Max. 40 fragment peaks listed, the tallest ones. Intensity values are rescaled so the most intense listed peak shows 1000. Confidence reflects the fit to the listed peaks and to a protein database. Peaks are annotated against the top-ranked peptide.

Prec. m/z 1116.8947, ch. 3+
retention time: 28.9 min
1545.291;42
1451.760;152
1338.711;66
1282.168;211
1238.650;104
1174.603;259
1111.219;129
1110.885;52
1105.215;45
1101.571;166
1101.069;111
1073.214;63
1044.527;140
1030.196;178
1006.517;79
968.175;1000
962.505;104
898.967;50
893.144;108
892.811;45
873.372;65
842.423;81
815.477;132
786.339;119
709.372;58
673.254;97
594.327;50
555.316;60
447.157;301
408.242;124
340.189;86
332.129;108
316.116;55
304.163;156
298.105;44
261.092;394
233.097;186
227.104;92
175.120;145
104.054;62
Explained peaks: 175.12 y1, 304.16 y2, 815.48 y6, 408.24 y6(2+), 594.33 y9(2+), 709.37 y11(2+), 842.42 y13(2+), 898.97 y14(2+), 1044.53 y16(2+), 1101.07 y17(2+), 1174.60 y18(2+), 1238.65 y19(2+), 1282.17 y20(2+), 1338.71 y21(2+), 1451.76 y23(2+), 1006.52 y24(3+), 1030.20 y25(3+), 1073.21 y26(3+), 261.09 b2, 332.13 b3, 447.16 b4, 673.25 b6, 786.34 b7, 873.37 b8, 233.10 a2, 1110.89 parent-H2O(3+), 1111.22 parent-NH3(3+), 227.10 int(PE), 298.11 int(EAD-H2O), 316.12 int(EAD), 340.19 int(PEL), 555.32 int(PELSK), 104.05 imm. M, 1101.57 y17(2+) iso1
Putative peptide: MEADPELSKFLYQLHETEKEDLIREER
Confidence: confident
Also possible: n/a
Modifications: none | Formula: C146H230N38O50S | Theoretical neutral mass: 3347.6344 Da | Precursor error: +8.3 ppm | Protein match: U5 small nuclear ribonucleoprotein 200 kDa helicase (SNRNP200, O75643) | Location: 350-376 | Observed mass: 3347.662 Da | Residues the ladder does not order: P5-E6, Y12-Q13, H15-E16, T17-E18, K19-D21, L22-E25

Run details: The sample was taken from Homo sapiens. Sample conditions: clinical group: histologically normal; time: fetal; material: ovary; extract: basic reversed-phase peptide fractionation; method: basic reversed-phase fractionation, LTQ Orbitrap Velos; fraction: 24. The protein sample was treated with trypsin for digestion. The fragmentation method was HCD.